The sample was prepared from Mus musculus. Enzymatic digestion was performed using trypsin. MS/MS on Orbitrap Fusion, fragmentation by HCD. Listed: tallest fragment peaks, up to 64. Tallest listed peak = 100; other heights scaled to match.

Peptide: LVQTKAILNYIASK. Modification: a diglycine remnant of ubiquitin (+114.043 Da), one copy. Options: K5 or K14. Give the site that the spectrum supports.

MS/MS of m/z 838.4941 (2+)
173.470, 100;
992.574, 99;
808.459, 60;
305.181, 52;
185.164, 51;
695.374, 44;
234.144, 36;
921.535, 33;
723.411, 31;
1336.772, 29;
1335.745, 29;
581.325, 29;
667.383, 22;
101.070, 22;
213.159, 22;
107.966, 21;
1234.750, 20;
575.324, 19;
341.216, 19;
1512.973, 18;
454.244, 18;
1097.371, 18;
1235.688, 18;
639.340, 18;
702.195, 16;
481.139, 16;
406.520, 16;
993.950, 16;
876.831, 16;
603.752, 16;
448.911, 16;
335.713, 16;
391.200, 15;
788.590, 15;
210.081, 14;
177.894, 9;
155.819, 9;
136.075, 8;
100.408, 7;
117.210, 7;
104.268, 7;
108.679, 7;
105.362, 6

A fit to y3 at 305.181, y7 at 808.459 and y9 at 992.574 is obtained with K5 and not with K14. Answer: K5 (LVQTK(gg)AILNYIASK).

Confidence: 99%
Peak identities: 992.57 is y9, 808.46 is y7, 305.18 is y3, 185.16 is a2, 695.37 is y6, 234.14 is y2, 921.54 is y8, 723.41 is y12-H2O 2+, 1335.75 is y11, 581.33 is y5, 667.38 is b5-NH3, 101.07 is Imm-Q, 213.16 is b2, 341.22 is b3, 136.08 is Imm-Y